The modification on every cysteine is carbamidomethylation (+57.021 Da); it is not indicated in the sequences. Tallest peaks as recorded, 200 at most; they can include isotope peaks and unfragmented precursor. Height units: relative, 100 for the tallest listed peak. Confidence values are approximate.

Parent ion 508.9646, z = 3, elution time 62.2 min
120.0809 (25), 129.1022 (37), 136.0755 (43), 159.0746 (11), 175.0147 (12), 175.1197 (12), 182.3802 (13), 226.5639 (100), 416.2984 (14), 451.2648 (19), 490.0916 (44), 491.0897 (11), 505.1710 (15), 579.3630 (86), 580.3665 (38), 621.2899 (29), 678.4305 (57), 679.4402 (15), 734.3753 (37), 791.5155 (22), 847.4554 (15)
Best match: TDKFEILVYIRK
Reliability: highly likely
Calculated monoisotopic mass: 1523.8712 Da; Observed mass: 1523.872 Da
Peak assignments: 416.2984 is y3, 579.3630 is y4, 678.4305 is y5, 791.5155 is y6, 621.2899 is b5, 734.3753 is b6, 847.4554 is b7, 129.1022 is y1-H2O, 120.0809 is immonium F, 136.0755 is immonium Y, 580.3665 is y4 iso1, 679.4402 is y5 iso1

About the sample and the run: Species: Fervidobacterium changbaicum. The sample: strain: CBS-1; genome: CP026721. The digest was prepared with trypsin. Spectra were acquired on Orbitrap Exploris 480.